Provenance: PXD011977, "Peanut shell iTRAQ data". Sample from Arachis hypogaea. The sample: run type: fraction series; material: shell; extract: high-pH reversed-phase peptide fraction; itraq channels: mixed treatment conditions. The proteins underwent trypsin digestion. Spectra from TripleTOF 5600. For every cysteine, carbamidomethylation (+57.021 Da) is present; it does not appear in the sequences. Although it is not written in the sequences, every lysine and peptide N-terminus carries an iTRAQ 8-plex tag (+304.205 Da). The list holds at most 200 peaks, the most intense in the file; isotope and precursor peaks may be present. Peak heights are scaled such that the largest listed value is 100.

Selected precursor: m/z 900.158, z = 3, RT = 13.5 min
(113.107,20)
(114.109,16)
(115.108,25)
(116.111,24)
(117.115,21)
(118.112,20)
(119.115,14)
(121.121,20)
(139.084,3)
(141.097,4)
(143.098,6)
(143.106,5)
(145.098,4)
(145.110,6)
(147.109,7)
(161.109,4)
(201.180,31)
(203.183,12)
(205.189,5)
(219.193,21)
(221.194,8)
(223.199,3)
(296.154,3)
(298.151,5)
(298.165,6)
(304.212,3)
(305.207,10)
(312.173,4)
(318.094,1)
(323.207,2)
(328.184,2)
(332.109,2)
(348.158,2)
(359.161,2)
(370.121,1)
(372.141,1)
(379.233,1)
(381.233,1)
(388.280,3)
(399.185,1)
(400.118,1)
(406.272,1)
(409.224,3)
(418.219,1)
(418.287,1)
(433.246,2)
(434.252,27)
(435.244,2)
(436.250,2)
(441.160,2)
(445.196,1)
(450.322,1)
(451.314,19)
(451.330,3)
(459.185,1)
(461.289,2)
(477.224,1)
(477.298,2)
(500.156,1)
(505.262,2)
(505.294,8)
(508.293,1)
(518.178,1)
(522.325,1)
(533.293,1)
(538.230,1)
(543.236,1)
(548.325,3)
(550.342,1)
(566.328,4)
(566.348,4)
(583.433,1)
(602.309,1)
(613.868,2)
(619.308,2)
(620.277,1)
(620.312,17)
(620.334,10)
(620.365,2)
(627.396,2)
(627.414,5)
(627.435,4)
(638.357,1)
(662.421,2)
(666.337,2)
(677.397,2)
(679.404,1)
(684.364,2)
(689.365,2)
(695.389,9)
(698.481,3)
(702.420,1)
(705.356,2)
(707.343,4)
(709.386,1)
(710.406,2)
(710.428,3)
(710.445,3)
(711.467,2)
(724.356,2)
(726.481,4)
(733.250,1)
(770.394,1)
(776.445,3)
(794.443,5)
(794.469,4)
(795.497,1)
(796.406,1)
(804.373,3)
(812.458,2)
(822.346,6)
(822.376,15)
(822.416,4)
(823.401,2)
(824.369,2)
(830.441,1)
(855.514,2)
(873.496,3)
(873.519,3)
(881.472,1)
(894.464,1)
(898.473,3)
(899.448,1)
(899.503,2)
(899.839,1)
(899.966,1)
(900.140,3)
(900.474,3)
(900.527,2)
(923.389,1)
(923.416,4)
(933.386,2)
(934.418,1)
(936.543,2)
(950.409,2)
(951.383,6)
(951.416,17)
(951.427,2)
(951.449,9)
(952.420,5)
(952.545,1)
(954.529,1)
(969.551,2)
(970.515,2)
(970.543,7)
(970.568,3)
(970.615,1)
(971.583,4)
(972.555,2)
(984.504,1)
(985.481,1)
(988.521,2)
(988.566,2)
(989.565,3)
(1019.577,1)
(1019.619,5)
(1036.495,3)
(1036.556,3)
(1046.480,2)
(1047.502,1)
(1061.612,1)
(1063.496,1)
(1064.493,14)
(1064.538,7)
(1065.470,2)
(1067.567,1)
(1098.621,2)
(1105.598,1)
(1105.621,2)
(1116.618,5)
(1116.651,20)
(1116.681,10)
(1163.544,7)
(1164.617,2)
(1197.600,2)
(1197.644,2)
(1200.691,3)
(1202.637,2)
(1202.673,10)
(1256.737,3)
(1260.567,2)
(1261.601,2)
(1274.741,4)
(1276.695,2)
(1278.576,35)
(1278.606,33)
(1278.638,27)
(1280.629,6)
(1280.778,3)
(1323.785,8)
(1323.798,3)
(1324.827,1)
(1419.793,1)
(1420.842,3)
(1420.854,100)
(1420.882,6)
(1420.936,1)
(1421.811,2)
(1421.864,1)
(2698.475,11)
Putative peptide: EADSDELVDPPKVEDK
Confidence: 99%
Modifications: only the fixed ones | Formula: C96[13C]21H192N27[15N]3O41 | Calculated monoisotopic mass: 2697.4477 Da | Bond coverage: 15 of 15 | Protein match: Endoplasmin homolog (Ahy_A07g034704, A0A445CCH7) | Taxon: Arachis hypogaea | Neutral mass: 2697.452 Da | Termini: one end was not made by the enzyme | Residues whose order the peaks leave open: none
Annotated peaks: 113.107: reporter ion; 114.109: reporter ion; 115.108: reporter ion; 116.111: reporter ion; 117.115: reporter ion; 118.112: reporter ion; 119.115: reporter ion; 121.121: reporter ion; 318.094: internal-DSD; 328.184: internal-LVD; 332.109: internal-SDE; 434.252: b1; 451.314: y1; 477.298: a2; 505.294: b2; 548.325: y2-H2O; 566.348: y2; 602.309: b3-H2O; 613.868: y5++; 620.312: b3; 695.389: y3; 702.420: y7-NH3++; 707.343: b4; 726.481: internal-PPKV; 776.445: y4-H2O; 794.443: y4; 804.373: b5-H2O; 822.376: b5; 855.514: internal-PPKVE; 873.496: internal-PKVED; 894.464: p-NH3+++; 923.416: a6; 933.386: b6-H2O; 951.416: b6; 952.420: b6 M+1; 970.543: internal-PPKVED; 1046.480: b7-H2O; 1064.493: b7; 1163.544: b8; 1260.567: b9-H2O; 1278.606: b9; 1323.798: y6; 1420.854: y7